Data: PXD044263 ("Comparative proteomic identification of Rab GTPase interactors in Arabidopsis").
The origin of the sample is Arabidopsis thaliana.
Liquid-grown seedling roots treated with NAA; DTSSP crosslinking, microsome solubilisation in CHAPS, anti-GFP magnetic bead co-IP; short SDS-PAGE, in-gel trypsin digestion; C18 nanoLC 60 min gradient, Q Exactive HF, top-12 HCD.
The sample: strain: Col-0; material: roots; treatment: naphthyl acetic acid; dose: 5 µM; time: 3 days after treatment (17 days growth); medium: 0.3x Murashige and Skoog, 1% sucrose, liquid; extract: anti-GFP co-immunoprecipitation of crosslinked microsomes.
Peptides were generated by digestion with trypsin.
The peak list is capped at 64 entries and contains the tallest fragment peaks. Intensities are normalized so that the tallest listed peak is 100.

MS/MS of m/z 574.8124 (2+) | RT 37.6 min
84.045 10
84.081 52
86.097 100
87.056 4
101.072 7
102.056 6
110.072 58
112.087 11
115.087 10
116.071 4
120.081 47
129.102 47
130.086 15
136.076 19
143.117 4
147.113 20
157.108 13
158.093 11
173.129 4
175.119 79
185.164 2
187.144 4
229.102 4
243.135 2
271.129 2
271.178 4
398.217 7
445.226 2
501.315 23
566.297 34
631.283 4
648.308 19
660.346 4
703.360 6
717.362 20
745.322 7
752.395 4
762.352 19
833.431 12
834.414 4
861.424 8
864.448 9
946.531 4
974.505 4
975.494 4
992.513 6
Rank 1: RQTFDNVLR
Estimated confidence: 99%
Molecular formula: C49H81N17O15
Calculated monoisotopic mass: 1147.6098 Da
Intensity explained: 58%
Order not shown by the fragments: T3-D5
Fragment annotation: 175.119 = y1, 501.315 = y4, 864.448 = y7, 992.513 = y8, 648.308 = b5, 762.352 = b6, 861.424 = b7, 974.505 = b8, 157.108 = y1-H2O, 158.093 = y1-NH3, 271.178 = y2-NH3, 975.494 = y8-NH3, 631.283 = b5-NH3, 745.322 = b6-NH3, 566.297 = p-NH3++, 84.045 = imm. Q-NH3, 86.097 = imm. L/I, 87.056 = imm. N, 101.072 = imm. Q, 112.087 = imm. R-NH3, 120.081 = imm. F